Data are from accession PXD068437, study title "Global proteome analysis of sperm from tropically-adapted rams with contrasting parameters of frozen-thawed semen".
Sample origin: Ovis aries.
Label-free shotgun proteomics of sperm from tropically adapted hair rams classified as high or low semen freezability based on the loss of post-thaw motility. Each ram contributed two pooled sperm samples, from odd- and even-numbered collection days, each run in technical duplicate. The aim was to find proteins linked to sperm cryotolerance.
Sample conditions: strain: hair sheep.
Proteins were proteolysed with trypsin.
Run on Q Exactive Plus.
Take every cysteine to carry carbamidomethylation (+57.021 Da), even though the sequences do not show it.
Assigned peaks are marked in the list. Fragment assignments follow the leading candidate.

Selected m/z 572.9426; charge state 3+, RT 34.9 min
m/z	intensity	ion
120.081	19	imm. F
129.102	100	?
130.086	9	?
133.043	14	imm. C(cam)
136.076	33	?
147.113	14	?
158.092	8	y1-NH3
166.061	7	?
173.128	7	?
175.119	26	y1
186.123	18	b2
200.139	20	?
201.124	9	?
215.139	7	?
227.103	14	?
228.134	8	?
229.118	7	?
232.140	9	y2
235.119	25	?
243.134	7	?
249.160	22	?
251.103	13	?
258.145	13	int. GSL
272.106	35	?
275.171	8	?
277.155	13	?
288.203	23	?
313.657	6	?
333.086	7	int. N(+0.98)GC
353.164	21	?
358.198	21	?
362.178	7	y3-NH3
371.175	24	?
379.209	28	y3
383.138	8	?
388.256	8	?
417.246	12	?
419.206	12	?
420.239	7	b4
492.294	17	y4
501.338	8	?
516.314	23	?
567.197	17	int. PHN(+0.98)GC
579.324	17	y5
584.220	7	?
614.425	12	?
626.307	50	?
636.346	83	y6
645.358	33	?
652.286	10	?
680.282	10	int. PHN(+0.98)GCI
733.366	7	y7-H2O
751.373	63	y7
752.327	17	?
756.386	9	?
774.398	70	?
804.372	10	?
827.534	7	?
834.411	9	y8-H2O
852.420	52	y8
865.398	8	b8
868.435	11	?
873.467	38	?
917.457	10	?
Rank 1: GKPHN(+0.98)GCITDGSLFGR (0.95)
Formula: C72H113N23O24S
Calculated mass: 1715.8050 Da
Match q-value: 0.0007
Neutral mass: 1715.806 Da